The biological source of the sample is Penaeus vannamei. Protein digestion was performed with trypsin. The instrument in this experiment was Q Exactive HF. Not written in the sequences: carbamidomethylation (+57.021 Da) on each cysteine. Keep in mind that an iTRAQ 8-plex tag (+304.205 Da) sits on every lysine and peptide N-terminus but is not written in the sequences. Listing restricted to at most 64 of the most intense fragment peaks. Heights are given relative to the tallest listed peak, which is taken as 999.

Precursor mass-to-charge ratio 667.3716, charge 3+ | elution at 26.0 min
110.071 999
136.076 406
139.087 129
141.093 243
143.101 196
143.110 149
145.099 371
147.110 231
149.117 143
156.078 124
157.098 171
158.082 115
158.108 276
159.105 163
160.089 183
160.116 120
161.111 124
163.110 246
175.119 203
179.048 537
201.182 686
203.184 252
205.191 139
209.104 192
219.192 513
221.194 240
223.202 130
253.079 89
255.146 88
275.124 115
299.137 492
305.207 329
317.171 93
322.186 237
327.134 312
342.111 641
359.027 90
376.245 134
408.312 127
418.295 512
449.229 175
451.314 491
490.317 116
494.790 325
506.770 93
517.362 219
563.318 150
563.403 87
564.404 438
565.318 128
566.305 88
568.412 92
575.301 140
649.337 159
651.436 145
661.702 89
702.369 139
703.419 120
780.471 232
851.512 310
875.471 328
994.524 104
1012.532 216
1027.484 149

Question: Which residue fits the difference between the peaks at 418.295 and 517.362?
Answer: Measured gap 99.067 versus residue mass 99.068: a match to valine (V).

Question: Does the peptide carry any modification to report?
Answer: Yes, the peptide has deamidation on N6.

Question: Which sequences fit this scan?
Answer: LVGEGN[Deamidated]HHAESIK (98%)

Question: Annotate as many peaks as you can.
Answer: 110.071 [H immonium]; 418.295 [b1+]; 451.314 [y1+]; 494.790 [y6++]; 506.770 [b7++]; 517.362 [b2+]; 563.318 [y7++]; 564.404 [y2+]; 566.305 [b8-H2O++]; 575.301 [b8++]; 649.337 [y9++]; 651.436 [y3+]; 661.702 [precursor-NH3+++]; 703.419 [b4+]; 780.471 [y4+]; 851.512 [y5+]; 875.471 [b6+]; 994.524 [b7-H2O+]; 1012.532 [b7+]